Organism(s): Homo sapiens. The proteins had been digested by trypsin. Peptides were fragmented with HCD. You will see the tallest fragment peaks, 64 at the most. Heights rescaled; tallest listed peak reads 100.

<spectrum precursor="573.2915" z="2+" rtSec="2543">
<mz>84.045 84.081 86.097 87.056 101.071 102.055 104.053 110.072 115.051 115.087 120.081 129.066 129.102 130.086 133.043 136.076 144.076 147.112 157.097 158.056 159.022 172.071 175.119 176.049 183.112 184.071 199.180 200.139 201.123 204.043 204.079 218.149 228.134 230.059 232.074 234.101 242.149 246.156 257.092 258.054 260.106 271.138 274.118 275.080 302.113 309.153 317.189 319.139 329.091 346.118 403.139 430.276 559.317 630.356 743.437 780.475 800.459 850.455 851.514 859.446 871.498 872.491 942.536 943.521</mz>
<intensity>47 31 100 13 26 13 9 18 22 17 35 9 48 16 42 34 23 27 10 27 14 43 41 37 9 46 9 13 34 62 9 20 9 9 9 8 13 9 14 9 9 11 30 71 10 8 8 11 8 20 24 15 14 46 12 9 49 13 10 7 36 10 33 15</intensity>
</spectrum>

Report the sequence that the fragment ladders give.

The precursor ion (m/z 573.2915, charge 2+) has a neutral mass of 1144.568 Da.

y series, read from the C-terminus, starting from water plus a proton (19.018):
y1 175.119: +156.101 = R
y2 246.156: +71.037 = A
y3 317.189: +71.033 = A
y4 430.276: +113.087 = L/I
y5 559.317: +129.041 = E
y6 630.356: +71.039 = A
y7 743.437: +113.081 = L/I
y8 800.459: +57.022 = G
y9 871.498: +71.039 = A
y10 942.536: +71.038 = A
Step from the last y ion to MH+: 203.04 = C(+57.02) with the terminal +43.01

b series, N-terminal end first, starting from the mass of a proton (1.007):
b1 204.043: +203.036 = C(+57.02) with the terminal +43.01
b2 275.080: +71.037 = A
b3 346.118: +71.038 = A
b4 403.139: +57.021 = G

The matched peptide reads (carb)-C(cam)AAGLAELAAR and has a calculated mass of 1144.566 Da. Note that the steps do not separate L from I.

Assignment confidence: confident
Peak annotations: 86.10 -> imm L/I, 275.08 -> b2, 204.04 -> b1, 800.46 -> y8, 84.05 -> imm E-H2O, 630.36 -> y6, 133.04 -> imm C(cam), 175.12 -> y1, 176.05 -> a1, 871.50 -> y9, 942.54 -> y10, 403.14 -> b4, 346.12 -> b3, 430.28 -> y4, 559.32 -> y5, 102.06 -> imm E, 242.15 -> int AGL, 743.44 -> y7, 246.16 -> y2, 317.19 -> y3